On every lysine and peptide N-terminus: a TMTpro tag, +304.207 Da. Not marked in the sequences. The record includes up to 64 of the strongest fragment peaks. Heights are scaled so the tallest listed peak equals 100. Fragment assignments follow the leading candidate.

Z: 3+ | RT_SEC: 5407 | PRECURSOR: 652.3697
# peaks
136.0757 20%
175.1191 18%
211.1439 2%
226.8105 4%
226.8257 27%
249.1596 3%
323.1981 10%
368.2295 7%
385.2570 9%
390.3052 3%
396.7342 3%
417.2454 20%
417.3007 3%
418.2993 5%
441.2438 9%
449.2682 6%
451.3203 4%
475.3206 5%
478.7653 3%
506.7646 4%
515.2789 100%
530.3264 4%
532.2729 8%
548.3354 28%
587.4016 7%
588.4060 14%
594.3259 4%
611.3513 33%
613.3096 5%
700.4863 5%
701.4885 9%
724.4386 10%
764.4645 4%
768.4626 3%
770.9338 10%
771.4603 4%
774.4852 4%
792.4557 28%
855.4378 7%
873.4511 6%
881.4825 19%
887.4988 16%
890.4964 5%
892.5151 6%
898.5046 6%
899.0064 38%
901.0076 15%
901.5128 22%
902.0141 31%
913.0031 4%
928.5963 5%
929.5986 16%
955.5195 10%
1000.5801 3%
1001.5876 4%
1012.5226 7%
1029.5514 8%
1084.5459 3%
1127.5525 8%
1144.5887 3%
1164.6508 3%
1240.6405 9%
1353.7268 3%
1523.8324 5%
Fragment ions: y1 (175.1191), y3 (385.2570), y5 (611.3513), y6 (724.4386), y7 (887.4988), y8 (1000.5801), b2 (449.2682), b3 (548.3354), b5 (792.4557), b6 (955.5195), y3-NH3 (368.2295), y5-NH3 (594.3259), b3-H2O (530.3264), a5 (764.4645), Imm-Y (136.0757)
Top hit: GSVPFYLYLPEPIR
Confidence in the match: 99%
Monoisotopic mass: 1954.0889 Da; Error: -0.8 ppm; Matched intensity: 28%; Bonds covered: 9 of 13; Protein match: Phosphoglycerol transferase (Bd2574, Q6MK39); Protein's organism: Bdellovibrio bacteriovorus; Measured neutral mass: 1954.087 Da; Residues the ladder does not order: G1-S2, P4-F5, P10-E11, P12-I13

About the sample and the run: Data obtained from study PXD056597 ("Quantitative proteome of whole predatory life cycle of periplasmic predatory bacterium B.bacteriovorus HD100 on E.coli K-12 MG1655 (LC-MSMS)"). Taxonomy: Bdellovibrio bacteriovorus HD100. For digestion, trypsin was used. Instrument: Orbitrap Fusion Lumos.